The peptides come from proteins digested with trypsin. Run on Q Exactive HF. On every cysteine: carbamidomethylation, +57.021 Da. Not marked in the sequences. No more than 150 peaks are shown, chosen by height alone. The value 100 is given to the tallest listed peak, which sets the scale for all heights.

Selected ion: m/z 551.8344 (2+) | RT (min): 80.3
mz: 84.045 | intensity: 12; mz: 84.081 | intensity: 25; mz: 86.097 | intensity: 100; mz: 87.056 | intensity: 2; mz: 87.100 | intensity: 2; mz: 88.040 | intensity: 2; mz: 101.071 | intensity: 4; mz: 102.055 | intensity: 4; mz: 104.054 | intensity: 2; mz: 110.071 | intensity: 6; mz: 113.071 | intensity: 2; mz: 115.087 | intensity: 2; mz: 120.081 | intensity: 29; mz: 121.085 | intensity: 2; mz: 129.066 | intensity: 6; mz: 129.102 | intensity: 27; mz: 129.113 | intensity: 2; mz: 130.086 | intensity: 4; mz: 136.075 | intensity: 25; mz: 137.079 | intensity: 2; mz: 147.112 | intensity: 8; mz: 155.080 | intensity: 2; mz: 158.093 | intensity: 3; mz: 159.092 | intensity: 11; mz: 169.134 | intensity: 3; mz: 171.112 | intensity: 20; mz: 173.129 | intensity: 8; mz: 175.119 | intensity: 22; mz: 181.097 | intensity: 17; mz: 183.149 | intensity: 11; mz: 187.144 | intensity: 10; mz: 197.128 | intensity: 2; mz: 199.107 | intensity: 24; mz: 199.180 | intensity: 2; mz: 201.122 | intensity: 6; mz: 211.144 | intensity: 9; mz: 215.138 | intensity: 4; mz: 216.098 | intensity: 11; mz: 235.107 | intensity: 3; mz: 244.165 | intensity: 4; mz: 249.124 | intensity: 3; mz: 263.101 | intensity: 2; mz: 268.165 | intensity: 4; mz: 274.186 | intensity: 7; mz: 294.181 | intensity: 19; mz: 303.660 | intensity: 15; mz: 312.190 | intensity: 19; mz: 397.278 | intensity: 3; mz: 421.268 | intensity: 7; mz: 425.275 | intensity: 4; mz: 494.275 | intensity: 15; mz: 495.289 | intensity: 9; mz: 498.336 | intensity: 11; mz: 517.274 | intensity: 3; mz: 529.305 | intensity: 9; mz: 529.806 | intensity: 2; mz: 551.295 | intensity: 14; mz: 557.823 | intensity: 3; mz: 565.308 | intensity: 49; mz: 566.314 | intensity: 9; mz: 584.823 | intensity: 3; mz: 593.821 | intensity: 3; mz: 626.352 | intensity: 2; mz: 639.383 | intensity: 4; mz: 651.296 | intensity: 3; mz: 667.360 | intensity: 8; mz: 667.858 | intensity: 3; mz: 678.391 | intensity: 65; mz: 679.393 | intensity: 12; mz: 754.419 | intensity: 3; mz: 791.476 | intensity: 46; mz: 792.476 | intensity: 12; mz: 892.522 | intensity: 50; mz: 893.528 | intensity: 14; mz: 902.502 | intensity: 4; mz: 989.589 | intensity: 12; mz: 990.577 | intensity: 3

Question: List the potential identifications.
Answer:
- IPTIIATFAR (prob. 0.99)

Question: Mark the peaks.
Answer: imm L/I at 86.097, imm L/I iso1 at 87.100, imm F at 120.081, imm F iso1 at 121.085, imm R at 129.113, y1-17 at 158.093, int PT-28 at 171.112, y1 at 175.119, int PT-18 at 181.097, a2 at 183.149, int TI-28 at 187.144, int TI-18 at 197.128, int PT at 199.107, b2 at 211.144, int TI at 215.138, int TF at 249.124, b3-18 at 294.181, b3 at 312.190, a4 at 397.278, b4 at 425.275, y4 at 494.275, y9^2 at 495.289, y5 at 565.308, y5 iso1 at 566.314, y6 at 678.391, y6 iso1 at 679.393, y7 at 791.476, y7 iso1 at 792.476, y8 at 892.522, y8 iso1 at 893.528

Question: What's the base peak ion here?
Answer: The peak at m/z 86.097 is assigned to imm L/I, which represents the immonium ion of leucine or isoleucine.

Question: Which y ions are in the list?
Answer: y1, y4, y5, y6, y7, y8 and y9.

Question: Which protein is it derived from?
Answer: Citrate synthase (citZ, Q59939), residues 128 to 137.